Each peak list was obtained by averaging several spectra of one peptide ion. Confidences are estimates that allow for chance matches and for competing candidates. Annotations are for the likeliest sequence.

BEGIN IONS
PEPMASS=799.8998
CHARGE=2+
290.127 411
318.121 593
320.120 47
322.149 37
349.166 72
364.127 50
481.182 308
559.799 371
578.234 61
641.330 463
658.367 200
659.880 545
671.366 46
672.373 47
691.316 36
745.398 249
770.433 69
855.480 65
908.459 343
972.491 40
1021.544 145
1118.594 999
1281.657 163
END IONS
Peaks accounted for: {"290.127": "a2", "318.121": "b2", "349.166": "y3", "481.182": "b3", "559.799": "y10^2+", "578.234": "b4", "641.330": "y11^2+", "658.367": "y6", "671.366": "int. PIYSPL", "691.316": "b5", "745.398": "y7", "908.459": "y8", "1021.544": "y9", "1118.594": "y10", "1281.657": "y11"}
First choice: MWYPIYSPLVSDK (99%)
PTMs: none
Molecular formula: C77H111N15O20S
Backbone bonds with an ion: 7 of 12

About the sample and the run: Taxonomy: Zea mays. Fragmentation = CID.